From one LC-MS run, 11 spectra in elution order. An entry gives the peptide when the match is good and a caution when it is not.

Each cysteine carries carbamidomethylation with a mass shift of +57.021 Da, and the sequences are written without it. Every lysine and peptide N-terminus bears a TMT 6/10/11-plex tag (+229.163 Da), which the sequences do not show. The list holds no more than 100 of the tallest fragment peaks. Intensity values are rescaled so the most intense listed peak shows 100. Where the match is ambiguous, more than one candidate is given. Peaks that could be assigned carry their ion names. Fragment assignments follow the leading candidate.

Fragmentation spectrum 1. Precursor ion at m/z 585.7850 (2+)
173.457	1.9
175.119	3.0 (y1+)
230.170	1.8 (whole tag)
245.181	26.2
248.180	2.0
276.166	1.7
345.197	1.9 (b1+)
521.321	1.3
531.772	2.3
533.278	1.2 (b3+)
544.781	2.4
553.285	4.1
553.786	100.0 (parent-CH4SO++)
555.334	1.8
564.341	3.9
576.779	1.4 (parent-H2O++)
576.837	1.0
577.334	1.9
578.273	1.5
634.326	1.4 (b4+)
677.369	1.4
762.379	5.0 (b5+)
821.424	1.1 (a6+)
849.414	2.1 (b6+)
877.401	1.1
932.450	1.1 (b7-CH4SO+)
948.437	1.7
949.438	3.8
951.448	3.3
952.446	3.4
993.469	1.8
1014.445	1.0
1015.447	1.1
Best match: DTSTQSM[+15.9949]R - probable, 90%
Intensity explained: 63%

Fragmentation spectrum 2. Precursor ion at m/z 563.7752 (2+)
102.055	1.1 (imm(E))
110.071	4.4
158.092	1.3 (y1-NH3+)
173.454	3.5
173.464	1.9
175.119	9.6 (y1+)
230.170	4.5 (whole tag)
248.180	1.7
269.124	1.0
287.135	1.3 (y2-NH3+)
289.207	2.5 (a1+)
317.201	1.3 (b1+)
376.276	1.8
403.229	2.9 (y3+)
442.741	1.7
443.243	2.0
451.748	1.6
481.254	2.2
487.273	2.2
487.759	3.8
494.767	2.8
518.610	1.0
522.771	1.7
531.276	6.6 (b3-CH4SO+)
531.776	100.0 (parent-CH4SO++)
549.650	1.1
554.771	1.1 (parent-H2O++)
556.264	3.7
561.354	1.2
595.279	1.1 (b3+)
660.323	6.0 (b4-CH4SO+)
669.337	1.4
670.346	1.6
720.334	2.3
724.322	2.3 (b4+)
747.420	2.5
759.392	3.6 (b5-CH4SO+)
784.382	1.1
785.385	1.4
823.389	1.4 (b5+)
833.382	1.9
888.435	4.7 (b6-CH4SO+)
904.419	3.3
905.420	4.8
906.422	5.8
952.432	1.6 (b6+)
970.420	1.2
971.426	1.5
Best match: SMM[+15.9949]EVER - uncertain, 45%; or SM[+15.9949]MEVER - uncertain, 45%

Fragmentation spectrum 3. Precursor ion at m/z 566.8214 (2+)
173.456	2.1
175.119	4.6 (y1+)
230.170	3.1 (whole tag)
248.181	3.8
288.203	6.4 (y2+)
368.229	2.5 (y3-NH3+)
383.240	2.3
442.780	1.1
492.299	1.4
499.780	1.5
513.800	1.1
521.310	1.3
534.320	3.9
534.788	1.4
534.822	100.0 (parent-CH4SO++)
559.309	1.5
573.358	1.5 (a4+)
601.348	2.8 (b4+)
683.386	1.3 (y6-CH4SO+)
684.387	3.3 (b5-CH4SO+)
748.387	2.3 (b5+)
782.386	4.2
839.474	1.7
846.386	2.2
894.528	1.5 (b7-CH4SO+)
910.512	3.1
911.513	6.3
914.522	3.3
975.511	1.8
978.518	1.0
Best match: GVSQM[+15.9949]PLR - probable, 90%
Intensity explained: 74%

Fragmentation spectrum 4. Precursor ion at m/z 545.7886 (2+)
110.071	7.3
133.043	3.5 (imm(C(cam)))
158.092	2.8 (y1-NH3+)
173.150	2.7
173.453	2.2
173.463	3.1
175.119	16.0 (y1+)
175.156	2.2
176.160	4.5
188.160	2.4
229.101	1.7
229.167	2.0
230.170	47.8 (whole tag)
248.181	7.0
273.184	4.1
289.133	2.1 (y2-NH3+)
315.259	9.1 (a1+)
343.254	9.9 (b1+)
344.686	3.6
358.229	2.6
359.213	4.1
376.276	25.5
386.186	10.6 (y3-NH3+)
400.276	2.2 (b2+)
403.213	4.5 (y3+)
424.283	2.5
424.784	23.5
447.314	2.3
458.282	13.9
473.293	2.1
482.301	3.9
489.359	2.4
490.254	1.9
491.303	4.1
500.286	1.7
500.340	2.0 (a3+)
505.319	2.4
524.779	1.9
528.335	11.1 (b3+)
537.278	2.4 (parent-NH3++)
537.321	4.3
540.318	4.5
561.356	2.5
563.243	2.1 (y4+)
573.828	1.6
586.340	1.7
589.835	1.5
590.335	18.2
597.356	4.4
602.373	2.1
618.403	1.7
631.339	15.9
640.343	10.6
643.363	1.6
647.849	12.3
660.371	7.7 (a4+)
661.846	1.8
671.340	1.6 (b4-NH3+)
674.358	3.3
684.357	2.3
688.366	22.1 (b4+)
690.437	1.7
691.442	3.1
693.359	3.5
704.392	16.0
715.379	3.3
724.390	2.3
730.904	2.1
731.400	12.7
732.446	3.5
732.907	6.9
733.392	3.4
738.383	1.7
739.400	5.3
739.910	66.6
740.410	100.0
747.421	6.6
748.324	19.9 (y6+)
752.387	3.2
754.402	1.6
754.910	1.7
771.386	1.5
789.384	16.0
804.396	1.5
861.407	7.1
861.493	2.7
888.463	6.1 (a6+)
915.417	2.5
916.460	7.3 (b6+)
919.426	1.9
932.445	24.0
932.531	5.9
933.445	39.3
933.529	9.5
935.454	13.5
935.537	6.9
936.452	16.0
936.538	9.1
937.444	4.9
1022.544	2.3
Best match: IGQCPMR - secure, 98%
Intensity explained: 23%

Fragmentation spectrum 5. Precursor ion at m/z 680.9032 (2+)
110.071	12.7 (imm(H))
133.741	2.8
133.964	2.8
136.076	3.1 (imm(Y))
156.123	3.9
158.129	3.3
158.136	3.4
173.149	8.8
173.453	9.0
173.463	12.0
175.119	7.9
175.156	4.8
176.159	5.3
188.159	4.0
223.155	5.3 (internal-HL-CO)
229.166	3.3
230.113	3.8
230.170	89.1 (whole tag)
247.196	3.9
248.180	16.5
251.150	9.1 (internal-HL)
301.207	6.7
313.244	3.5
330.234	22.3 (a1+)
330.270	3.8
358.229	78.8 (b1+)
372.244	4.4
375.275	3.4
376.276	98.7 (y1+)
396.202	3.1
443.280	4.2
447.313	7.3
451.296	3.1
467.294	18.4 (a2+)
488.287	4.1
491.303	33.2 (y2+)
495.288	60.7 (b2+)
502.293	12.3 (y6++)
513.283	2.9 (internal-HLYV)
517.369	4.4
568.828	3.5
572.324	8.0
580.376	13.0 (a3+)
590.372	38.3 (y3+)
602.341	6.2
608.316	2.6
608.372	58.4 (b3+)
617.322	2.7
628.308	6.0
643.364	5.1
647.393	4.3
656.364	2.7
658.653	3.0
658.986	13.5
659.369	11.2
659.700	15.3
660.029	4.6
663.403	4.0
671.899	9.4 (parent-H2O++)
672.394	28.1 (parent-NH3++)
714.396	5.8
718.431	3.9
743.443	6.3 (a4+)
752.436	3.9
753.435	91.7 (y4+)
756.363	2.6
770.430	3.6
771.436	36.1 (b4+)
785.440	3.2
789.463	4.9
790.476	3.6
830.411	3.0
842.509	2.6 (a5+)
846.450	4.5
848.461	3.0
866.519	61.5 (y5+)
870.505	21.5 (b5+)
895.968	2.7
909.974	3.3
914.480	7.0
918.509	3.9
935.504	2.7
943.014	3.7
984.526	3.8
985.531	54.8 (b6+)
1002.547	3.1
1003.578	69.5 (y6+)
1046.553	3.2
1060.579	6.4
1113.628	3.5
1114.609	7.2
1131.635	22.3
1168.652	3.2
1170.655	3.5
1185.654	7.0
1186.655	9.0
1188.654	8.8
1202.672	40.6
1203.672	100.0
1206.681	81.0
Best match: QHLYVDK - secure, 99%
Intensity explained: 61%
Likely also present: AAAEAAAEAK (2+), giving b2+ 372.24, b3+ 443.28, y2+ 447.31, b4+ 572.32, b5+ 643.36, y4+ 647.39, b6+ 714.40, y5+ 718.43, b7+ 785.44, y6+ 789.46, b8+ 914.48, y7+ 918.51, y9+ 1060.58

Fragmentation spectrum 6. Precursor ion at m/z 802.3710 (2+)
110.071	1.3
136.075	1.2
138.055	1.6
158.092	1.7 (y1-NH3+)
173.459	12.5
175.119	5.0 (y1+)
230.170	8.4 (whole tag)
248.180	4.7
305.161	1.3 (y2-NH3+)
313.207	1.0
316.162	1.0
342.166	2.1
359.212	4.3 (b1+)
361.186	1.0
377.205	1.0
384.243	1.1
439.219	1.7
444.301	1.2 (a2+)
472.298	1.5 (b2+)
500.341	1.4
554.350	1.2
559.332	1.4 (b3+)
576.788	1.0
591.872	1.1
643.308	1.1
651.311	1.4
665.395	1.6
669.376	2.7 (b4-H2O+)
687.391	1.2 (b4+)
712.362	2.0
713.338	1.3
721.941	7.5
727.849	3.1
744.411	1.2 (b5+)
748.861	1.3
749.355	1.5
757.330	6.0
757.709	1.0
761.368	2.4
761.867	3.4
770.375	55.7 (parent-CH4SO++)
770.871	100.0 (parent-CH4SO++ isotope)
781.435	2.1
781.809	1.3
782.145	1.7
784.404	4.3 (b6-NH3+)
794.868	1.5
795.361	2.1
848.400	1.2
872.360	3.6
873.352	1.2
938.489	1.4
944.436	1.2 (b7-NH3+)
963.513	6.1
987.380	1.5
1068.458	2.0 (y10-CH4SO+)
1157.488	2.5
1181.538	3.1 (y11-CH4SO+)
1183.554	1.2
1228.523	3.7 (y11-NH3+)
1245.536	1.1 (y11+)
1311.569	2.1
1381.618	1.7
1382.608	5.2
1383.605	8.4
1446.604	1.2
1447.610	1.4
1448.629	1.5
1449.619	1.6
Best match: ELSQGGCM[+15.9949]SSFR - probable, 90%
Intensity explained: 63%

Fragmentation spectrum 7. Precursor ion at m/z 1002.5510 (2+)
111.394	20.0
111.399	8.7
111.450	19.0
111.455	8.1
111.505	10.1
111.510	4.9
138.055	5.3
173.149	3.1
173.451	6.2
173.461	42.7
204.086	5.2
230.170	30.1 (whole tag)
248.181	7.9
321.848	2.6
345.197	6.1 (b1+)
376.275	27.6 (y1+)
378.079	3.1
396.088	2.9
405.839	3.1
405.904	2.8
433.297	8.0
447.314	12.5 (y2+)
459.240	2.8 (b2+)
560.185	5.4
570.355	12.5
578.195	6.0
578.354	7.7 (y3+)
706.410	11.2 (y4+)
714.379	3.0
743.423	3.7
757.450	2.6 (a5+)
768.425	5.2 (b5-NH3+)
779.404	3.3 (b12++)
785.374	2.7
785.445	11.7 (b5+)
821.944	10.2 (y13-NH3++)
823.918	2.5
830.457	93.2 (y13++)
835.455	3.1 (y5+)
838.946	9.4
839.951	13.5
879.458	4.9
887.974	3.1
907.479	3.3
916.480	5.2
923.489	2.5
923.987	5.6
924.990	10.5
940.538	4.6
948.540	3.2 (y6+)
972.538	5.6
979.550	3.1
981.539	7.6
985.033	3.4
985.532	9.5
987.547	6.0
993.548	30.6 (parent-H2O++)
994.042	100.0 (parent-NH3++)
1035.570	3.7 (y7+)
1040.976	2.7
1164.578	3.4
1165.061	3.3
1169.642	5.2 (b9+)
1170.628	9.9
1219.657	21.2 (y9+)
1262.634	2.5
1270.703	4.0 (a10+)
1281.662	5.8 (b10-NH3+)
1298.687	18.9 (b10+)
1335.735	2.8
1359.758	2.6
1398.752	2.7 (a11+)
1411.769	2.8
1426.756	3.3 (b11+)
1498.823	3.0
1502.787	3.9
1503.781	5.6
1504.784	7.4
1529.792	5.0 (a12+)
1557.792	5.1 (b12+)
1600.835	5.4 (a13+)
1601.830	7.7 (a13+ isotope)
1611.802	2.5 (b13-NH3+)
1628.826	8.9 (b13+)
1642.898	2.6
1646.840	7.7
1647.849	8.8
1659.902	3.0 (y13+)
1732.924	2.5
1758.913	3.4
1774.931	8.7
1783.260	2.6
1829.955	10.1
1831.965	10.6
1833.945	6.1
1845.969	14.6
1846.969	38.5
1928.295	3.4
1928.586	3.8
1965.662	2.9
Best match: DNGIRPSSLEQMAK - secure, 99%
Intensity explained: 49%

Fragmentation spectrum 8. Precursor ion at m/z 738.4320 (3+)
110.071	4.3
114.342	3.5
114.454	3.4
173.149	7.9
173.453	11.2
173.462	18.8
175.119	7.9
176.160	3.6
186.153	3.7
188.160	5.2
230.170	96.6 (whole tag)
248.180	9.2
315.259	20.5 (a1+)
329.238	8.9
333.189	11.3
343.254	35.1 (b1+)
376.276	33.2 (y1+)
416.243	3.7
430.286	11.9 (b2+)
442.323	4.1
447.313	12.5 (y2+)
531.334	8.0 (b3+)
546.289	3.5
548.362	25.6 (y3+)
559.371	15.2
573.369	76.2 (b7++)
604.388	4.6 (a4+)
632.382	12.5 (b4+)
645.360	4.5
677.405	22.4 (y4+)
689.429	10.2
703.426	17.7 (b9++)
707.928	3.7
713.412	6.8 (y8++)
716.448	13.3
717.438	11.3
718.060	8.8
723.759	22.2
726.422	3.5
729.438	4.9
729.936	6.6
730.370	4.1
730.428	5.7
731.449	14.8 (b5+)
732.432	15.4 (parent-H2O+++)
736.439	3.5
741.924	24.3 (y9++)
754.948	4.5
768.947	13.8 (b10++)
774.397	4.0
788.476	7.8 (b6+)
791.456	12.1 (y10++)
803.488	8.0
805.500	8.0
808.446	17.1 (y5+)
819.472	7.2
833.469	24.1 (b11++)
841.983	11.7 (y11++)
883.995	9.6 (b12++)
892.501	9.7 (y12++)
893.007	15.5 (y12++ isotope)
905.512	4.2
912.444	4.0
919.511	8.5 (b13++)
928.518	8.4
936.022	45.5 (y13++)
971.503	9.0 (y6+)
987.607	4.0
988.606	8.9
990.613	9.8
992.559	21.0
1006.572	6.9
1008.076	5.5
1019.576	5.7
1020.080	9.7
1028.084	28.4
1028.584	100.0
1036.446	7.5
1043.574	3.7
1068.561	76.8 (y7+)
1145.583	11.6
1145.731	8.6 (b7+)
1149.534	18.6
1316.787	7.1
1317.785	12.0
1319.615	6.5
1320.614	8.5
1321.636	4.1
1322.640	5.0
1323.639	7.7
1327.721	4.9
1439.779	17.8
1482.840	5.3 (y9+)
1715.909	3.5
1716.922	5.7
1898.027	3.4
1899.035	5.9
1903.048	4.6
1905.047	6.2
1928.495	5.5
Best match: ISTTVGKPYMETAK - secure, 99%
Intensity explained: 53%
Likely also present: VIGSGCNLDSAR (2+), giving y1+ 175.12, y3+ 333.19, b2+ 442.32, y10+ 1036.45, b9+ 1145.58, y11+ 1149.53

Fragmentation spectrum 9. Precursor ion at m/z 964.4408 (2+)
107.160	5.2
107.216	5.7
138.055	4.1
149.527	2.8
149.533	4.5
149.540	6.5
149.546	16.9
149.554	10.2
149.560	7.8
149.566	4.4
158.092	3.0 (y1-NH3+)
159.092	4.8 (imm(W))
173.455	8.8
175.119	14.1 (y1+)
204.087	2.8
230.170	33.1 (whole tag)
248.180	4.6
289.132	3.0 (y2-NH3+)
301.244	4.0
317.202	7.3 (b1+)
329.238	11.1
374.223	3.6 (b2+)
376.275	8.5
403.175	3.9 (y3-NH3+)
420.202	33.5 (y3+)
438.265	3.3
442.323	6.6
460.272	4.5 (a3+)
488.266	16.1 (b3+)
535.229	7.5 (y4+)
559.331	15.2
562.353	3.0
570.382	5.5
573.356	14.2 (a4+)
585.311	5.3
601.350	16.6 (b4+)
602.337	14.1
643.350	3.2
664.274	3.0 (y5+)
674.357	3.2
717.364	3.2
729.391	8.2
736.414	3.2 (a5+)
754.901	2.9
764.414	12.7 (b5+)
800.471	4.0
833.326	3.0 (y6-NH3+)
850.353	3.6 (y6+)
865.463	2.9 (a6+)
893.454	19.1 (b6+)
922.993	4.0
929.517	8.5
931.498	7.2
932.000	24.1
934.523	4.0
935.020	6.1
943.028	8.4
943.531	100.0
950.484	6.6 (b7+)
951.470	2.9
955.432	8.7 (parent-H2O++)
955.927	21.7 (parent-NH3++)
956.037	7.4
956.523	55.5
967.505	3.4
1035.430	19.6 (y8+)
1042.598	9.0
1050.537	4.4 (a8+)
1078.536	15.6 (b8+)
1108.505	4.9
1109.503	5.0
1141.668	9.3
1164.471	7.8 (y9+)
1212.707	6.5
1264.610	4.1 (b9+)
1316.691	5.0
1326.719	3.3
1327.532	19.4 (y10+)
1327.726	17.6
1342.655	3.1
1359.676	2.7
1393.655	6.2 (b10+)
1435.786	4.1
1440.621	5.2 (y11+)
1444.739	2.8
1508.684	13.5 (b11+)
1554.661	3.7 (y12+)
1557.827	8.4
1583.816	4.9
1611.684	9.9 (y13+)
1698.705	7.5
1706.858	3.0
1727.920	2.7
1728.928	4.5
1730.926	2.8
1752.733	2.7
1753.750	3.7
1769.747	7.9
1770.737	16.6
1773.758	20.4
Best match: SGNIYEGQWEDNMR - secure, 99%
Intensity explained: 38%

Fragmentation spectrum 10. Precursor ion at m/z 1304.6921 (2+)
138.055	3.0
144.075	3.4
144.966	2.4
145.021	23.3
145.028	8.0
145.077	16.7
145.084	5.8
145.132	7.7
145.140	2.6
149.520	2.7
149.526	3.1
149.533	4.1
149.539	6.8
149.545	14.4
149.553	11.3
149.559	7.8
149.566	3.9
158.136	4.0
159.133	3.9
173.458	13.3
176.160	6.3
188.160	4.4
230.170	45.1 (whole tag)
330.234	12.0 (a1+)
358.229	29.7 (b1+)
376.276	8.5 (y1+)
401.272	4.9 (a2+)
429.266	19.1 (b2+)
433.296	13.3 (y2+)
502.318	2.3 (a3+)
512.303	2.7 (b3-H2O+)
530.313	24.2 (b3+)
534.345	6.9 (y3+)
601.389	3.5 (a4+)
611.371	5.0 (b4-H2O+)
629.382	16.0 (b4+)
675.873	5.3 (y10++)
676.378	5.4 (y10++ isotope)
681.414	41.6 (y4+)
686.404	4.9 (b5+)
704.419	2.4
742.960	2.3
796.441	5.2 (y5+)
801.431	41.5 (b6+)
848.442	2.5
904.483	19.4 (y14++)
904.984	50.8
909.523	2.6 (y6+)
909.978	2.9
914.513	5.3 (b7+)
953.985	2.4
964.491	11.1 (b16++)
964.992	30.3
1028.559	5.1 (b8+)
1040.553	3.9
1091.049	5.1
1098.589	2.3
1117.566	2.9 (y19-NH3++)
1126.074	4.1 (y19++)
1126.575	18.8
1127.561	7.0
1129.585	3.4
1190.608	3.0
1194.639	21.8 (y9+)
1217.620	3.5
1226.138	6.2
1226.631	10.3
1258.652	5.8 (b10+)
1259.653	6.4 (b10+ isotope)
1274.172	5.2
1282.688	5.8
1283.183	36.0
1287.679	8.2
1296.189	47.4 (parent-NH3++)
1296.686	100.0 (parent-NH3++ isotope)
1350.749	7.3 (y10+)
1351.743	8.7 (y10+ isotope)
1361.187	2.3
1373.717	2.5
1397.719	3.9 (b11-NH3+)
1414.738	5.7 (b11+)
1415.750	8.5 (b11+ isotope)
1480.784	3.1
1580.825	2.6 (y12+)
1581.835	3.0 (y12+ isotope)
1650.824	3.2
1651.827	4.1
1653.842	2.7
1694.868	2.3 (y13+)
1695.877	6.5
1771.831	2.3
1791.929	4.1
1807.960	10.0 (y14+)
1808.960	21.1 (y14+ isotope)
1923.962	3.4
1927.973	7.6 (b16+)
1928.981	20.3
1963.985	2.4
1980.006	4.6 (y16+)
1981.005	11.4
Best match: QATVGDINTERPGMLDFTGK - secure, 99%
Intensity explained: 58%

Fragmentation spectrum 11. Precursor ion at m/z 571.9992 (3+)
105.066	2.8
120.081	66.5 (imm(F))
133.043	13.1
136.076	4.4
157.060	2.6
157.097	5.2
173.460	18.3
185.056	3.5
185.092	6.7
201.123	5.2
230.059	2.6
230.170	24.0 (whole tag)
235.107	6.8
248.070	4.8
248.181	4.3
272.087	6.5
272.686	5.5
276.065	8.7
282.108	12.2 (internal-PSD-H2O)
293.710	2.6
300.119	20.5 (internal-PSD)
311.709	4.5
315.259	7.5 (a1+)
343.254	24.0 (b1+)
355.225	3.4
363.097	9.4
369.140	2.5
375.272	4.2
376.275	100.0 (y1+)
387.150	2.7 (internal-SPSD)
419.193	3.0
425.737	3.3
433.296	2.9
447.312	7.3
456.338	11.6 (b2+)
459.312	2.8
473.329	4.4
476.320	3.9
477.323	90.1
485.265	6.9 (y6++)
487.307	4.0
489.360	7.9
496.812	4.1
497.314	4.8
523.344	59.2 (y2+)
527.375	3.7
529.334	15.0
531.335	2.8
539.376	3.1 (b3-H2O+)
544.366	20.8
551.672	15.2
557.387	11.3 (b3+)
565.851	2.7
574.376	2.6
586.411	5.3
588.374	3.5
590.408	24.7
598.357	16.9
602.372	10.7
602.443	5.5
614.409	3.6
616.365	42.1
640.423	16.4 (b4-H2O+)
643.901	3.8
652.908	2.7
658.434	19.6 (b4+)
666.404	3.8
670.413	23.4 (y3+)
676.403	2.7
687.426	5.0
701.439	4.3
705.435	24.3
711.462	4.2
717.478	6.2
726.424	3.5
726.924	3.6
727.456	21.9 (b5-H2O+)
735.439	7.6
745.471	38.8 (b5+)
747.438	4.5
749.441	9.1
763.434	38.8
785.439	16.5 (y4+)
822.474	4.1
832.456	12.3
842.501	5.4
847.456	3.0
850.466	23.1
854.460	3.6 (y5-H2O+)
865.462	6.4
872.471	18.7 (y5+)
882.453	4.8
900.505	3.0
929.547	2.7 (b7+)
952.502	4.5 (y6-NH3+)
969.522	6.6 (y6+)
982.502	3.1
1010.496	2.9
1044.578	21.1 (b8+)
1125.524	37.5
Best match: ILTTSPSDFFK - secure, 99%
Intensity explained: 45%

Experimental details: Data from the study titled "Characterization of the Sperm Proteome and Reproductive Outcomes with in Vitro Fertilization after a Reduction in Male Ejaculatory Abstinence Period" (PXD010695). The sample was sourced from Homo sapiens. Sample conditions: material: sperm from semen; clinical group: normal. Proteolytic enzyme: trypsin. The peptide ions were fragmented by HCD; the mass spectrometer was Orbitrap Fusion.